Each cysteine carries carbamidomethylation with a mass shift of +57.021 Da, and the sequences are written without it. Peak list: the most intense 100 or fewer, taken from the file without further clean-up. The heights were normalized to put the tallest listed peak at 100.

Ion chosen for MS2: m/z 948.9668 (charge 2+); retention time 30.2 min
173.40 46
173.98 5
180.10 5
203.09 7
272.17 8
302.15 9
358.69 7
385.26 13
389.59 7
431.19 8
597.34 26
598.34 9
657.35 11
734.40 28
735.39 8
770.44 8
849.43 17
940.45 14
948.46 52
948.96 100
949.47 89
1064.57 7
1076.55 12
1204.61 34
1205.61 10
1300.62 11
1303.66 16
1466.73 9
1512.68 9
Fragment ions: b2 (203.09) | y2 (272.17) | b3 (302.15) | y3 (385.26) | b4 (431.19) | y5 (597.34) | y5 iso1 (598.34) | y6 (734.40) | y7 (849.43) | precursor-NH3 2+ (940.45) | y9 (1076.55) | y10 (1204.61) | y10 iso1 (1205.61) | b11 (1300.62) | y11 (1303.66) | y12 (1466.73) | b13 (1512.68)
Call: AMVEYVQQVDHPDLPR
Reliability: 99%
Mods: none
Molecular formula: C83H129N23O26S
Calculated monoisotopic mass: 1895.9200 Da
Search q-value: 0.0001
From protein: Succinate dehydrogenase flavoprotein subunit (sdhA, A0A0D8FVX5)

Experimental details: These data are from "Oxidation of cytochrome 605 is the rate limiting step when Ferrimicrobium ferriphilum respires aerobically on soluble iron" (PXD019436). Source species: Ferrimicrobium acidiphilum DSM 19497. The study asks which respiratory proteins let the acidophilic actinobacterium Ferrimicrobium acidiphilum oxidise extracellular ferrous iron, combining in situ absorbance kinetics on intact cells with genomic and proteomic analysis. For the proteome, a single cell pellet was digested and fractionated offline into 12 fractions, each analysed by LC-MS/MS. Sample conditions: run type: fraction series; strain: DSM 19497; material: cells; fraction: basic reverse phase fraction 08. Protein cleavage by trypsin. Which instrument and fragmentation? Orbitrap Fusion and HCD.